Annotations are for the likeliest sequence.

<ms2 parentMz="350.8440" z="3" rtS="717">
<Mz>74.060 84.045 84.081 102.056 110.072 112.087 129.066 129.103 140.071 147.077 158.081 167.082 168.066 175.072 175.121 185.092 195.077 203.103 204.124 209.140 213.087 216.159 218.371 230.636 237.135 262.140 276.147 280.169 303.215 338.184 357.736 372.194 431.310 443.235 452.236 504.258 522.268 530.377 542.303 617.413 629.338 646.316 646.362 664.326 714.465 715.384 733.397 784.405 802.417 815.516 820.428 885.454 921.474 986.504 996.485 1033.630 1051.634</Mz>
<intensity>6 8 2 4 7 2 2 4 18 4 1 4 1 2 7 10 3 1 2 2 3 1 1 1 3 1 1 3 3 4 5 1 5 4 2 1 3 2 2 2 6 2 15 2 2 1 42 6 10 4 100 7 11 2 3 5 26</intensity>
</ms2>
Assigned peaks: y1+ +R 175.121; y3++ +RE 230.636; y4++ +V 280.169; y5+ +S 646.362; y6+ +S 733.397; y7+ +S 820.428; y8+ +T 921.474; y3-NH3+ 443.235; y4-NH3+ 542.303; y5-NH3+ 629.338; y6-H2O+ 715.384; y7-H2O+ 802.417; y8-H2O++ 452.236; b2-H2O+ 213.087; a1+ 102.056; a2+ 203.103; SS-CO internal 147.077; SS internal 175.072; Imm-T 74.060; Imm-E-H2O 84.045; Imm-R-NH3 112.087
Potential peptides:
1. ETSSSVRER (prob. 0.99)
PTMs: none | Share of listed intensity explained: 61% | Bonds covered: 7 of 8 | Protein's organism: Homo sapiens | Order not shown by the fragments: R7-E8
Apparently also in the isolation window: HVTPSVKKR/3 at m/z 351.22, with b2+ 237.135; y2+ 303.215; b3+ 338.184; y3+ 431.310; b5+ 522.268; y4+ 530.377; y5+ 617.413; y6+ 714.465; y7+ 815.516

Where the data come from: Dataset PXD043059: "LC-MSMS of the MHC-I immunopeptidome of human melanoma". This one is from Homo sapiens. Sample details: extract: MHC class I immunoprecipitated peptides. Keep in mind that nobody digested this sample with a protease before measuring it. Measurements were performed with orbitrap as the instrument.